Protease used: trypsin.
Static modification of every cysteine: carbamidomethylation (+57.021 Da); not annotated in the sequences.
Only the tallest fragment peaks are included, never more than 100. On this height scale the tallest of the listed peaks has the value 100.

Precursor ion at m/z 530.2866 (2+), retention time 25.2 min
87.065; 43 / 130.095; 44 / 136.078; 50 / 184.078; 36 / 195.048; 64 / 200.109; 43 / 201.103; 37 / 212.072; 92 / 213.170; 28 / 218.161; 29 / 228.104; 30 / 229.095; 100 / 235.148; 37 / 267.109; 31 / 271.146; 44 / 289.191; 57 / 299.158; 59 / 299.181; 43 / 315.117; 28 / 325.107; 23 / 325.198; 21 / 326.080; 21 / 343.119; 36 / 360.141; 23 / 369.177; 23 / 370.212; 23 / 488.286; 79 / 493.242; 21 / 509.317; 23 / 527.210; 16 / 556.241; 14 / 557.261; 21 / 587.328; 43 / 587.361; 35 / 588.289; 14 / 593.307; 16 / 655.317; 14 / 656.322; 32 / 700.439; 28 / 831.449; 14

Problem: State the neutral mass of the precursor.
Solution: 1058.559 Da. Working: subtract the proton mass 1.00728 from the m/z, then multiply by 2.

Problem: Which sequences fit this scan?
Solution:
1. NNMIVAQAAK - very strong, 99%

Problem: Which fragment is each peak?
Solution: 289.19 [y3]; 488.29 [y5]; 587.36 [y6]; 700.44 [y7]; 229.10 [b2]; 360.14 [b3]; 212.07 [b2-NH3]; 201.10 [a2]; 370.21 [VAQA internal]

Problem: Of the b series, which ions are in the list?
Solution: b2 and b3.

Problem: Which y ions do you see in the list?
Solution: y3, y5, y6 and y7.

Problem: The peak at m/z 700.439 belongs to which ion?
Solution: m/z 700.439 is labelled y7, which refers to the last 7 residues (IVAQAAK), charge 1+.

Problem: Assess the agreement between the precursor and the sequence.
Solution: Error in ppm: +4.1 (calculated m/z 530.2844).